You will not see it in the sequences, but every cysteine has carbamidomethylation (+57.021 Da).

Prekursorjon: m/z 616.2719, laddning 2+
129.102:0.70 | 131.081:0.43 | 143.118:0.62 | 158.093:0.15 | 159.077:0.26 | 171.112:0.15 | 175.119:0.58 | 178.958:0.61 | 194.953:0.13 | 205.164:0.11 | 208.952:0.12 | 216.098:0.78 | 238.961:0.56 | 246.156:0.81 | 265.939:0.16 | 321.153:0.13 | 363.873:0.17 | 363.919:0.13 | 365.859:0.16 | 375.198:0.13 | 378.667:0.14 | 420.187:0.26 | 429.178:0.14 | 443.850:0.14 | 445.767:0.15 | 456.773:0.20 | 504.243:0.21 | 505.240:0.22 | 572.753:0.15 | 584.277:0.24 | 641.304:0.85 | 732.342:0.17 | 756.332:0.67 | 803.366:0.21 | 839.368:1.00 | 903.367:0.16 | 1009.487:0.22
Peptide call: SAGIM[+15.9949]DHEEAR, probability 99%
Mass error: -0.5 ppm
Cleavages seen: 10 of 10
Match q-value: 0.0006
Specificity: one end was not made by the enzyme
Fragment matches:
131.08  a2
143.12  GI-CO internal
158.09  y1-NH3
159.08  b2
171.11  GI internal
175.12  y1
216.10  b3
246.16  y2
321.15  y5(2+)
375.20  y3
378.67  y6(2+)
429.18  b8(2+)
504.24  y4
572.75  y10(2+)
584.28  p-CH4SO(2+)
641.30  y5
756.33  y6
839.37  y7-CH4SO
903.37  y7

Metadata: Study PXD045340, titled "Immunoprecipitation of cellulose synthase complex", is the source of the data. This one is from Arabidopsis thaliana. The study looks for proteins that interact with the cellulose synthase complex in Arabidopsis. It uses GFP-Trap co-immunoprecipitation from seedlings expressing YFP-CESA6 as bait, with a plasma membrane marker, LTi6b-GFP, as the control, followed by LC-MS/MS. Experimental condition: material: seedlings; genotype: expressing LTi6b-GFP; treatment: control bait LTi6b-GFP; time: 10 days old; extract: GFP-Trap immunoprecipitation, on-bead trypsin digest. Proteins were subjected to digestion with trypsin. Precursors were fragmented using HCD; instrument: Q Exactive.